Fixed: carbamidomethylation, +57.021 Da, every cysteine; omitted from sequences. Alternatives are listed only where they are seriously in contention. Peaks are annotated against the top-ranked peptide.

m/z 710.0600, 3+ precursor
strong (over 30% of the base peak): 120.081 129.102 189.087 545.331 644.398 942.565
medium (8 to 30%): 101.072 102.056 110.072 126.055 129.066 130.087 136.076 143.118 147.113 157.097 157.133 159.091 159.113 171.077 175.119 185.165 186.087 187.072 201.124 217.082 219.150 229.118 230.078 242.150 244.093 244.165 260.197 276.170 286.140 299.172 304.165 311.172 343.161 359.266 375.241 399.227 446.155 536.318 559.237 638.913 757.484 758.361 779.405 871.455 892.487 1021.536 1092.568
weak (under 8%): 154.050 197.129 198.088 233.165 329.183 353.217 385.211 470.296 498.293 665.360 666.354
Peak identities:
| m/z | ion |
|---|---|
| 147.113 | y1 |
| 260.197 | y2 |
| 359.266 | y3 |
| 545.331 | y5 |
| 644.398 | y6 |
| 757.484 | y7 |
| 942.565 | y9 |
| 217.082 | b2 |
| 446.155 | b4 |
| 559.237 | b5 |
| 871.455 | b8 |
| 129.102 | y1-H2O |
| 130.087 | y1-NH3 |
| 470.296 | y4-H2O |
| 189.087 | a2 |
| 286.140 | internal VGE |
| 299.172 | internal GQI |
| 311.172 | internal LQS-H2O |
| 329.183 | internal LQS |
| 343.161 | internal NDL |
| 385.211 | internal VGEV |
| 399.227 | internal IVGE |
| 101.072 | Imm-Q |
| 102.056 | Imm-E |
Candidate peptides:
1) SENDLKALQSVGQIVGEVLK as its M+1 isotope, good
Modifications: none
Formula: C92H159N25O32
Species: Homo sapiens
Observed mass: 2127.158 Da (M+1 peak)
Order not shown by the fragments: S1-E2, N3-D4, K6-L8, Q9-V11, G12-Q13, G16-E17

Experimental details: In terms of species, the sample is from Homo sapiens. Conditions of this sample: material: primary fibroblasts; treatment: untreated control; extract: nuclear protein fraction; method: LC-MS/MS Q Exactive, data-dependent, label-free. Protease: trypsin. Frag. method: HCD.